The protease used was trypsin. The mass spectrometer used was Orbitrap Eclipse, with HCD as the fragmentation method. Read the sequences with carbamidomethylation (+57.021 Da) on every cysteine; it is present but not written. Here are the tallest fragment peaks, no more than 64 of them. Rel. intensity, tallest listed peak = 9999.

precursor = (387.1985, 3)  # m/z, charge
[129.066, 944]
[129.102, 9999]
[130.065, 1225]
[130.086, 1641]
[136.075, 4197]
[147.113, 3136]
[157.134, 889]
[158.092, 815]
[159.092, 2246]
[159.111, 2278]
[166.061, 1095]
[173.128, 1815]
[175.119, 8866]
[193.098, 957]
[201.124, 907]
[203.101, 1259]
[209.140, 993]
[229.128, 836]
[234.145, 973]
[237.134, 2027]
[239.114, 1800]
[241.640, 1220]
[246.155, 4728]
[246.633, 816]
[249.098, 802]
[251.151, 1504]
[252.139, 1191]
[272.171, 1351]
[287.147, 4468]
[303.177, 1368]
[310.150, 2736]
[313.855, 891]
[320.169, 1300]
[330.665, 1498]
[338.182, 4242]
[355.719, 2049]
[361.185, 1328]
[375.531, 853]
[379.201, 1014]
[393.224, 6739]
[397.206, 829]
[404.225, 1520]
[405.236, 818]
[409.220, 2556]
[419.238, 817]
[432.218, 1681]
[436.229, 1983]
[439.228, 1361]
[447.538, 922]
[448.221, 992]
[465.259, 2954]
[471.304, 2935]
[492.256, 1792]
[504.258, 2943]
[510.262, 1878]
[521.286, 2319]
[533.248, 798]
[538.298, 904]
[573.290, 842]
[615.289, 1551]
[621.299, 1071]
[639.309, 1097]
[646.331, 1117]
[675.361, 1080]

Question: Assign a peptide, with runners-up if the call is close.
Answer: ATHVTEQFAR
ID confidence: high, 99%

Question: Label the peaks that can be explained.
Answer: y1-17 158.092, y1 175.119, y2-17 229.128, y2 246.155, b5-18^2 246.633, b3 310.150, internal-THV-18 320.169, internal-THV 338.182, y3 393.224, b4 409.220, internal-THVT 439.228, b5-18 492.256, y4-17 504.258, b5 510.262, y4 521.286, b6-18 621.299, b6 639.309

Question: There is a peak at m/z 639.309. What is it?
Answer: m/z 639.309 corresponds to b6, i.e. the first 6 residues (ATHVTE), charge 1+.